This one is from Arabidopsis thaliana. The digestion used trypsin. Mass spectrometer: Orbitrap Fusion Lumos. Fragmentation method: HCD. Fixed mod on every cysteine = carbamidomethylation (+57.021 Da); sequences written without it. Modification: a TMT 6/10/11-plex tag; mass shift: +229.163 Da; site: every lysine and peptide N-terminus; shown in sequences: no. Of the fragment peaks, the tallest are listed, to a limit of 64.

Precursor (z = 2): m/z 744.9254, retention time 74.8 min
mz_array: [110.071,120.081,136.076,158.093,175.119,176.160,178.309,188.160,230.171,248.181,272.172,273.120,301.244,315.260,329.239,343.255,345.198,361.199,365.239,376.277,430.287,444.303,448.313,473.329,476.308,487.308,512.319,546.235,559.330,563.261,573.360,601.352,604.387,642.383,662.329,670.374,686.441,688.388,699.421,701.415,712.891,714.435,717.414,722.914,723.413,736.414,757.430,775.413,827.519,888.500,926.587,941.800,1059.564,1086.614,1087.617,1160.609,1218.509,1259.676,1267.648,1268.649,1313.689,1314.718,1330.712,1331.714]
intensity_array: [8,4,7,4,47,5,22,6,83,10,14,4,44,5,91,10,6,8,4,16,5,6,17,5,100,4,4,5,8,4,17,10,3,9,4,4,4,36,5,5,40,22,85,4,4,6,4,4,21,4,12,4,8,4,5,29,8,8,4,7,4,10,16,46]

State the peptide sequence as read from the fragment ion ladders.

With a charge of 2+, the precursor at m/z 744.9254 amounts to 1487.836 Da as a neutral molecule.

Start at 19.018 (water plus a proton) and follow the y series from the C-terminus:
y1 175.119: +156.101 = R
y? 563.261: +388.142 = a stretch of undetermined residues
y? 662.329: +99.068 = V
y? 775.413: +113.084 = L/I
y? 888.500: +113.087 = L/I
y? 1059.564: +171.064 = maybe G + N; order not shown
y? 1160.609: +101.045 = T
End of the y ladder to MH+: 328.23 = V with the terminal +229.16

b series, read from the N-terminus, beginning at a proton (1.007):
b1 329.239: +328.232 = V with the terminal +229.16
b2 430.287: +101.048 = T
b3 487.308: +57.021 = G
b4 601.352: +114.044 = N
b5 714.435: +113.083 = L/I
b6 827.519: +113.084 = L/I
b7 926.587: +99.068 = V
b8 1086.614: +160.027 = C(+57.02)
b10 1314.718: +228.104 = maybe D + L/I, or E + V, or M + P, or N + N; order not shown
Delta (MH+ - H2O - last b): 156.11 = R

So far the sequence reads VTGNLLVC[228.104]R, with masses in place of the unread parts. L = Leu or Ile.

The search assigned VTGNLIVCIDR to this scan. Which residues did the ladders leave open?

- ID: calculated 228.111, observed 228.104
Its calculated mass is 1487.833 Da, and the precursor gives 1487.836.

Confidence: secure, 99%
Annotation: 175.119 [y1+ +R]; 563.261 [y4+ +CID]; 662.329 [y5+ +V]; 775.413 [y6+ +I]; 888.500 [y7+ +L]; 1059.564 [y9+ +GN]; 1160.609 [y10+ +T]; 329.239 [b1+ +V]; 430.287 [b2+ +T]; 487.308 [b3+ +G]; 601.352 [b4+ +N]; 714.435 [b5+ +L]; 827.519 [b6+ +I]; 926.587 [b7+ +V]; 1086.614 [b8+ +C]; 1314.718 [b10+ +ID]; 158.093 [y1-NH3+]; 273.120 [y2-NH3+]; 546.235 [y4-NH3+]; 301.244 [a1+]; 573.360 [a4+]; 686.441 [a5+]; 736.414 [prec-NH3++]; 230.171 [cleaved tag]; 1087.617 [b8+ isotope]